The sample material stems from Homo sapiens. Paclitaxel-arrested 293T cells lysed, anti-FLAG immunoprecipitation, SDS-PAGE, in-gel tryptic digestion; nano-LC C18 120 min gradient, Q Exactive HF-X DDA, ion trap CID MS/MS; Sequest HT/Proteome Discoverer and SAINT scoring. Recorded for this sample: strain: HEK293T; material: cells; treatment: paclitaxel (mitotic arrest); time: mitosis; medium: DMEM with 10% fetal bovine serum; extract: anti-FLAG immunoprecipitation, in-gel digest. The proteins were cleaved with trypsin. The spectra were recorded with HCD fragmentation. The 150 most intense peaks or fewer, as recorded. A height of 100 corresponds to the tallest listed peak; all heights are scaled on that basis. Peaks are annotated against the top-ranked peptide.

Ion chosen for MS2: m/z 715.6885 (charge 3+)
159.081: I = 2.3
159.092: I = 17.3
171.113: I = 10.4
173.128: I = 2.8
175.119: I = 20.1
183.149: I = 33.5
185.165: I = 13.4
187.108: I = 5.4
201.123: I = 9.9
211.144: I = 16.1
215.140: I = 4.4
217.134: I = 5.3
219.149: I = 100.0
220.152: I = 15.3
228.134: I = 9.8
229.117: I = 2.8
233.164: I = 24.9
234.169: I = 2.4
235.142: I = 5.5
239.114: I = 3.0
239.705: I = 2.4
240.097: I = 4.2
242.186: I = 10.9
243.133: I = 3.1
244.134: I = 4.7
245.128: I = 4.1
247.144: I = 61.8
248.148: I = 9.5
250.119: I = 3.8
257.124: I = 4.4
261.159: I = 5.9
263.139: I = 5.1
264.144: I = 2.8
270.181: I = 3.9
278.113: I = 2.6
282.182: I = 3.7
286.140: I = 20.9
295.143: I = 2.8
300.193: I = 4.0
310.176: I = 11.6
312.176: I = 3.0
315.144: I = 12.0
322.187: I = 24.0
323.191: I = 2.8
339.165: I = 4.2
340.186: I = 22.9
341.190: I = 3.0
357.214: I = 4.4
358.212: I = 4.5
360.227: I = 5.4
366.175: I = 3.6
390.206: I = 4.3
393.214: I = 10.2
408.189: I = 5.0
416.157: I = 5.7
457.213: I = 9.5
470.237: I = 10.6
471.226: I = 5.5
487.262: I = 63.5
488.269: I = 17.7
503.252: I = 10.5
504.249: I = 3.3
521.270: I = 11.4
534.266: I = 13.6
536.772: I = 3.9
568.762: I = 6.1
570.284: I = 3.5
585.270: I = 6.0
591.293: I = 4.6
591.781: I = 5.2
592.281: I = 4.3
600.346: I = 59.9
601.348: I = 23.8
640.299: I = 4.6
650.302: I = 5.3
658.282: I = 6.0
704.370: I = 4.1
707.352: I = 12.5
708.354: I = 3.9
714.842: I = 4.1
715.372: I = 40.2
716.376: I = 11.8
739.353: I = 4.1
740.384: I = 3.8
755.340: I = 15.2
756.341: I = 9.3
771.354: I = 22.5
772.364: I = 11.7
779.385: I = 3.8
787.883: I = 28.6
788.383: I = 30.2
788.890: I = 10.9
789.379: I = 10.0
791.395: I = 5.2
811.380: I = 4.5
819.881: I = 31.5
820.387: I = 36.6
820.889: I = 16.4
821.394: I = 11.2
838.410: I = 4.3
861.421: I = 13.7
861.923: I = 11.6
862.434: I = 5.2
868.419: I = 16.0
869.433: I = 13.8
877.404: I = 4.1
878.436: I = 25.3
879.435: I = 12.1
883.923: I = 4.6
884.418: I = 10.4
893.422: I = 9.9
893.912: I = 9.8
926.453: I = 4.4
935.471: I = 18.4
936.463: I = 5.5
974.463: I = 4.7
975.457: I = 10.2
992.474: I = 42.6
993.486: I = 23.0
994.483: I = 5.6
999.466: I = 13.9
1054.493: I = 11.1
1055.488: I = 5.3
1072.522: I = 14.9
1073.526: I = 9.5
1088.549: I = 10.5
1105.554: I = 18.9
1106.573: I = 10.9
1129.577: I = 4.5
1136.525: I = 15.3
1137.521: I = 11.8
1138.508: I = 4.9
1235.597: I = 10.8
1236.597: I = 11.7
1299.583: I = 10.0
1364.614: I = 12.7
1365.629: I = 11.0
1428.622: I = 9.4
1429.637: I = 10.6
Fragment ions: y2 +YK (310.176) | y3 +M[+15.9949] (457.213) | y4 +Q (585.270) | y5 +W (771.354) | y6 +I (884.418) | y7 +D (999.466) | y8 +H (1136.525) | y8^2 (568.762) | y9 +Y (1299.583) | y9^2 (650.302) | y10 +E (1428.622) | y12^2 +PI (819.881) | y13^2 +F (893.422) | b2 +FV (247.144) | b3 +I (360.227) | y3-CH4SO (393.214) | y4-CH4SO (521.270) | y5-CH4SO (707.352) | y8-CH4SO (1072.522) | y12-CH4SO^2 (787.883) | y12-NH3^2 (811.380) | y13-CH4SO^2 (861.421) | a2 (219.149) | PIE internal (340.186) | IFP internal (358.212) | HDI internal (366.175) | YHD internal (416.157) | PIEY internal (503.252) | PIEYHD internal (755.340) | W immonium (159.092) | a2 isotope (220.152) | b2 isotope (248.148) | PIE internal isotope (341.190) | y5-CH4SO isotope (708.354) | PIEYHD internal isotope (756.341) | y5 isotope (772.364) | y12-CH4SO^2 isotope (788.383) | y12-CH4SO^2 2nd isotope (788.890) | y12^2 isotope (820.387) | y12^2 2nd isotope (820.889) | y12^2 3rd isotope (821.394) | y13-CH4SO^2 isotope (861.923) | y8-CH4SO isotope (1073.526) | y8 isotope (1137.521) | y10 isotope (1429.637)
Matches:
1. FVIFPIEYHDIWQM[+15.9949]YK 0.99
PTMs: oxidation on M14; Molecular formula: C106H145N21O25S; Matched intensity: 42%; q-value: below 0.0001; Protein: Ribonucleoside-diphosphate reductase subunit M2 (RRM2, P31350); Protein positions: 80-95; Precursor neutral mass: 2144.044 Da; Order taken from the database: F1-V2, P5-I6, Y15-K16